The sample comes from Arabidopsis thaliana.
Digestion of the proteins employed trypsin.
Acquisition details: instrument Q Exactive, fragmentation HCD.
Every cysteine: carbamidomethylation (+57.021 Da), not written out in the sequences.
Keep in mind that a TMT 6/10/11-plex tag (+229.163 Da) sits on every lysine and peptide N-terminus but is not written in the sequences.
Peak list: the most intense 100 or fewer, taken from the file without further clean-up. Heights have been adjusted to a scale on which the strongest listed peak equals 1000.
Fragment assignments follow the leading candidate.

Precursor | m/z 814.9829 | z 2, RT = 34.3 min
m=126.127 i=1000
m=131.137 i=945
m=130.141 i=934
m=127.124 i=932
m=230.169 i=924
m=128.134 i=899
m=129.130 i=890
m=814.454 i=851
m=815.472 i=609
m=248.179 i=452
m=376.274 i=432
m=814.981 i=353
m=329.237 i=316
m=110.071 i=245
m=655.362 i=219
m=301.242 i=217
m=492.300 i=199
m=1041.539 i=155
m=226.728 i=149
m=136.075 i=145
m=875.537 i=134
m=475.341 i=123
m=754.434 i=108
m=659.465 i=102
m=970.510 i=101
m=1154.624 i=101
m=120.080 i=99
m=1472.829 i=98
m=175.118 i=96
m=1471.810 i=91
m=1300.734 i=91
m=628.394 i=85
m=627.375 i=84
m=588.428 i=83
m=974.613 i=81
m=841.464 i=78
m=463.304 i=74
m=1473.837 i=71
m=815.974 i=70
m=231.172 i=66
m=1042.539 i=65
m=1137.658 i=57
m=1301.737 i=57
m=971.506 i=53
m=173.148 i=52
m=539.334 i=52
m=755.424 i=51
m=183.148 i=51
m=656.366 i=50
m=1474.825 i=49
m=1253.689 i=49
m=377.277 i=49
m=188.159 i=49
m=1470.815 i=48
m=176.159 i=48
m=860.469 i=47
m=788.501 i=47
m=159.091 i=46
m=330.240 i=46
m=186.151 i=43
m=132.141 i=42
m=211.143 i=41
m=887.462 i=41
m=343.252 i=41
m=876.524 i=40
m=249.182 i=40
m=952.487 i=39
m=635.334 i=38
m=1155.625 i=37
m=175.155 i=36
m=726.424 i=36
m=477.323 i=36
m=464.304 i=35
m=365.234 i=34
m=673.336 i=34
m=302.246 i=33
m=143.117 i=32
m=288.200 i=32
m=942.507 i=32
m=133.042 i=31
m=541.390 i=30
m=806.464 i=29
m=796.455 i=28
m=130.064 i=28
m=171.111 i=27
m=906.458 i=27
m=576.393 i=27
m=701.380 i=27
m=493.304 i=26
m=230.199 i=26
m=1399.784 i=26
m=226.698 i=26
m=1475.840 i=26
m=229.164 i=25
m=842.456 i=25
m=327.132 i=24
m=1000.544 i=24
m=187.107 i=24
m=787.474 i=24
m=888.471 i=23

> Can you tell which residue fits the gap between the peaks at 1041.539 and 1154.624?
The peaks are 113.085 apart, matching leucine or isoleucine (L/I) with residue mass 113.084.

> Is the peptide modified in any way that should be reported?
No reportable modification.

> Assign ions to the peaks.
376.274 is y1, 475.341 is y2, 588.428 is y3, 659.465 is y4, 788.501 is y5, 875.537 is y6, 974.613 is y7, 1137.658 is y8, 1300.734 is y9, 329.237 is b1, 492.300 is b2, 655.362 is b3, 754.434 is b4, 841.464 is b5, 970.510 is b6, 1041.539 is b7, 1154.624 is b8, 1253.689 is b9, 952.487 is b6-H2O, 301.242 is a1, 627.375 is a3, 942.507 is a6, 806.464 is p-NH3^2+, 814.981 is p^2+, 187.107 is int VS, 327.132 is int YY, 136.075 is Y immonium, 230.169 is intact tag, 126.127 is tag reporter, 127.124 is tag reporter, 128.134 is tag reporter, 129.130 is tag reporter, 130.141 is tag reporter, 131.137 is tag reporter, 132.141 is tag reporter isotope, 231.172 is intact tag isotope, 302.246 is a1 isotope, 330.240 is b1 isotope, 377.277 is y1 isotope, 493.304 is b2 isotope, 656.366 is b3 isotope, 755.424 is b4 isotope, 815.472 is p^2+ isotope, 815.974 is p^2+ 2nd isotope, 842.456 is b5 isotope, 971.506 is b6 isotope, 1042.539 is b7 isotope, 1155.625 is b8 isotope, 1301.737 is y9 isotope

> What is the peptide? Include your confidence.
  VYYVSEALVK (firm, 99%)

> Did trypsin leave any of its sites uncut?
No site was missed.

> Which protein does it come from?
60S ribosome subunit biogenesis protein NIP7 homolog (AXX17_At4g18460, A0A178UZN8), residues 52 to 61; the same sequence is also encoded elsewhere (other genes: 1).